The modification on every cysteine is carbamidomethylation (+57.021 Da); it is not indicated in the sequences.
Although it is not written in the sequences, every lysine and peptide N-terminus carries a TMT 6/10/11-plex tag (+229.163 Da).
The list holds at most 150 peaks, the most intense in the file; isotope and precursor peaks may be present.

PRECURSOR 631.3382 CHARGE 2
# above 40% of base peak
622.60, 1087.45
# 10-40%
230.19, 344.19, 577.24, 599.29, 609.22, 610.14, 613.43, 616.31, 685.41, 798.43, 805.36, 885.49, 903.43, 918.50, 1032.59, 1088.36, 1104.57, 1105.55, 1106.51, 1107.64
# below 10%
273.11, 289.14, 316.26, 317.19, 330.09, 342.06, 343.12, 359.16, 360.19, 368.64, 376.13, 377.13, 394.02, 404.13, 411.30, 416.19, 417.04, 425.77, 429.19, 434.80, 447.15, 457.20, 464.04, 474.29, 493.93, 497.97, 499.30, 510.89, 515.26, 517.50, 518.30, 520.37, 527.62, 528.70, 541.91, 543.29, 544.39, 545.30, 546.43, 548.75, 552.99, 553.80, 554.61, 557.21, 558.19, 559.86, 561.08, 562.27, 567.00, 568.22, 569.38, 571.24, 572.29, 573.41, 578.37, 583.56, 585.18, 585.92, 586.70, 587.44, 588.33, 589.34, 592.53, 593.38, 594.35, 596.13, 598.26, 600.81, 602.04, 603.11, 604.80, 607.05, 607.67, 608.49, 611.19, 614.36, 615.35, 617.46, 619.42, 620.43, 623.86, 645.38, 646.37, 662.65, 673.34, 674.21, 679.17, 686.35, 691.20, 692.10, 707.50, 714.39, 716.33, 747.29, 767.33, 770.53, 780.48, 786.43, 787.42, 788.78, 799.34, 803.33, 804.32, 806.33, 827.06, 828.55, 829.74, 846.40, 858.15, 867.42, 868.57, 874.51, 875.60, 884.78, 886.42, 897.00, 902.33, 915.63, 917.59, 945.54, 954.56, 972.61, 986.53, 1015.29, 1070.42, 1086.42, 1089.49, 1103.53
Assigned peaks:
377.13 y3 +SDR
577.24 y5 +IS
805.36 y7 +NN
918.50 y8 +L
344.19 b1 +N
457.20 b2 +L
571.24 b3 +N
685.41 b4 +N
798.43 b5 +I
885.49 b6 +S
972.61 b7 +S
1087.45 b8 +D
273.11 y2-NH3
359.16 y3-H2O
447.15 y4-NH3
673.34 y6-H2O
674.21 y6-NH3
787.42 y7-H2O
867.42 b6-H2O
954.56 b7-H2O
1070.42 b8-NH3
316.26 a1
429.19 a2
622.60 precursor-H2O++
572.29 b3 13C
578.37 y5 13C
686.35 b4 13C
799.34 b5 13C
806.33 y7 13C
886.42 b6 13C
1088.36 b8 13C
Rank 1: NLNNISSDR
Reliability: firm
Modified residues: only the fixed ones; Elemental formula: C48[13C]4H89N16[15N]O19; Explained intensity: 41%; Bonds covered: 8 of 8; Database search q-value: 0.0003; Measured neutral mass: 1260.662 Da; Order taken from the database: none

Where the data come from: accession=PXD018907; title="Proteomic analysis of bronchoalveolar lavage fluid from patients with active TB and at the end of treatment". Sample origin: Homo sapiens. Sample conditions: material: bronchoalveolar lavage fluid supernatant; mixed groups: active TB pretreatment and end of treatment in one TMT set; extract: albumin and IgG depleted, C18 StageTip fractionated peptides; fraction: fraction 3. The digestion used trypsin. Run on Orbitrap Fusion Lumos, fragmented with CID. Expect fragment mass errors of up to 0.5 m/z.